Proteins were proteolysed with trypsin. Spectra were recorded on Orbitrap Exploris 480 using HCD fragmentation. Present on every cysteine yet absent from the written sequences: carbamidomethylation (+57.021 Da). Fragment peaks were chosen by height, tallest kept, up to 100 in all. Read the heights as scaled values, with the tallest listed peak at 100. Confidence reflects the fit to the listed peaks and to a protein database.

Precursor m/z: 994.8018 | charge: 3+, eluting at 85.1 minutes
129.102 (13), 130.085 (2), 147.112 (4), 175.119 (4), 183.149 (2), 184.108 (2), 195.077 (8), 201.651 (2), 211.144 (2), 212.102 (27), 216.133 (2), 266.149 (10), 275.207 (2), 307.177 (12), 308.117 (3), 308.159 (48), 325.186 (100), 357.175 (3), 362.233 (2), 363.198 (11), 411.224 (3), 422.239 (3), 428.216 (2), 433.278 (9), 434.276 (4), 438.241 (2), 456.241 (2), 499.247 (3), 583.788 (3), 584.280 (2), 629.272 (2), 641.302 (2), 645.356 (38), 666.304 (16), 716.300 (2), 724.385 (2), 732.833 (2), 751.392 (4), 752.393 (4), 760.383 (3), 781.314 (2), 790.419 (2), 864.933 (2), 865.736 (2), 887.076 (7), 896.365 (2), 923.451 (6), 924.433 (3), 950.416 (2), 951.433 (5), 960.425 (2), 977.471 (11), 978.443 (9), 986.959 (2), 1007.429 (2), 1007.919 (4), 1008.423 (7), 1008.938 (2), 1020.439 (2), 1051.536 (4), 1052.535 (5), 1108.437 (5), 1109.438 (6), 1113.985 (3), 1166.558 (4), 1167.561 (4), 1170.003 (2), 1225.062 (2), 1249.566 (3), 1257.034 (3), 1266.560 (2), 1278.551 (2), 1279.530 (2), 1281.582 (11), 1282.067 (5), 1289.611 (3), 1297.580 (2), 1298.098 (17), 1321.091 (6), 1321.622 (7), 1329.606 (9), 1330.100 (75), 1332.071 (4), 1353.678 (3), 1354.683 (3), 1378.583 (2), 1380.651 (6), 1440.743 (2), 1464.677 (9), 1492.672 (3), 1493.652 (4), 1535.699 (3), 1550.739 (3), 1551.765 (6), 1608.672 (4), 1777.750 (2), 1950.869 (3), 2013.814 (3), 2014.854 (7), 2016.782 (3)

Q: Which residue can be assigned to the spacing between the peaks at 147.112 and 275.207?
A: The residue mass of lysine (K) is 128.095, which matches the gap of 128.095.

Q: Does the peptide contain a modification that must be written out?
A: Yes. Modification list: oxidation on M7.

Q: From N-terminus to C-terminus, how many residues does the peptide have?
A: The peptide has 26 residues.

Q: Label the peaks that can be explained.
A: 147.11 = y1+, 275.21 = y2+, 362.23 = y3+, 433.28 = y4+, 645.36 = y6+, 760.38 = y7+, 923.45 = y8+, 1051.54 = y9+, 1166.56 = y10+, 583.79 = y10++, 1281.58 = y11+, 641.30 = y11++, 1380.65 = y12+, 1329.61 = y23++, 924.43 = y24+++, 212.10 = b2+, 325.19 = b3+, 422.24 = b4+, 129.10 = y1-H2O+, 130.09 = y1-NH3+, 1321.09 = y23-NH3++, 195.08 = b2-NH3+, 307.18 = b3-H2O+, 308.16 = b3-NH3+, 1266.56 = b22-H2O++, 184.11 = a2+, 183.15 = int PI-CO, 211.14 = int PI, 216.13 = int SK, 499.25 = int PDASK, 629.27 = int PPTM[Oxidation]W, 1052.54 = y9+ isotope, 1167.56 = y10+ isotope

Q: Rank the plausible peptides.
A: NPIPPTM[Oxidation]WSYNDAVVDDKYDPDASKK (confidence 99%)